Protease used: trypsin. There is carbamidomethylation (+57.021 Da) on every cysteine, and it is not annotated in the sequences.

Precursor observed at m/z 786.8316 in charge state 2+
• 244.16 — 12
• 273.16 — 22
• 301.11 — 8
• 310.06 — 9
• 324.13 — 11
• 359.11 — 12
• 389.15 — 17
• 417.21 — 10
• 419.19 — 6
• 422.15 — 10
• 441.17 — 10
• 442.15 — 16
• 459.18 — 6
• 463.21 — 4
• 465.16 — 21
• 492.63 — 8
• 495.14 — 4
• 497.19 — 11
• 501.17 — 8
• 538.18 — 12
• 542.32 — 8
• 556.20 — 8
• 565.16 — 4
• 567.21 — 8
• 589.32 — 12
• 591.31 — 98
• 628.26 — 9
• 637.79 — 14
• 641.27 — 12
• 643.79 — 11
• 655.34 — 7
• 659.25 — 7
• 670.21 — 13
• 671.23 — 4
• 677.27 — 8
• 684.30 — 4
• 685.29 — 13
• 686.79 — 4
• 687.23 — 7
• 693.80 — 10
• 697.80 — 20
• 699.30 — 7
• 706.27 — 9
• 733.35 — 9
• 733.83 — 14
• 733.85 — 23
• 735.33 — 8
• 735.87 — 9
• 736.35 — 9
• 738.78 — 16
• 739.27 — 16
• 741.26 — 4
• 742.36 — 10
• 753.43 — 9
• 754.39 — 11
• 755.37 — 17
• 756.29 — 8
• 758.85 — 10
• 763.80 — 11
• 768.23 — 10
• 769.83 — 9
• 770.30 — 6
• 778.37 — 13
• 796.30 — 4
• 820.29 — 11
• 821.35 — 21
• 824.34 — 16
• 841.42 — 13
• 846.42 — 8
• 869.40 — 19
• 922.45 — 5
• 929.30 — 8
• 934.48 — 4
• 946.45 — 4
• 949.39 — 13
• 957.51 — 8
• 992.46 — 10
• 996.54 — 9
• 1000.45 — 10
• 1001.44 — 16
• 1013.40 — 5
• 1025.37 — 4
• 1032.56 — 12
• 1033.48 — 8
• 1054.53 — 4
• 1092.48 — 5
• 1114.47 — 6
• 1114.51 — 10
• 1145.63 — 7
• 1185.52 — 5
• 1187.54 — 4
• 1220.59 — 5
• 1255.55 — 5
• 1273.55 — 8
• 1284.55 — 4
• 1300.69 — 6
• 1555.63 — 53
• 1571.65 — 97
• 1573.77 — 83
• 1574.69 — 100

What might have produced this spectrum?
ADNSANMDYPAFEK
Confidence: 99%

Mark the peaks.
301.11 (b3+) | 441.17 (b5-H2O+) | 442.15 (b5-NH3+) | 459.18 (b5+) | 556.20 (b6-NH3+) | 591.31 (y5+) | 628.26 (y11-NH3++) | 685.29 (y12-NH3++) | 687.23 (b7-NH3+) | 693.80 (y12++) | 736.35 (y6-H2O+) | 754.39 (y6+) | 869.40 (y7+) | 1000.45 (y8+) | 1114.47 (y9+) | 1185.52 (y10+) | 1255.55 (y11-NH3+)

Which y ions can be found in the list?
y5, y6, y7, y8, y9, y10 and y12.

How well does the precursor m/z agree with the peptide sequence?
The computed m/z is 786.8354; the error is therefore -4.8 ppm.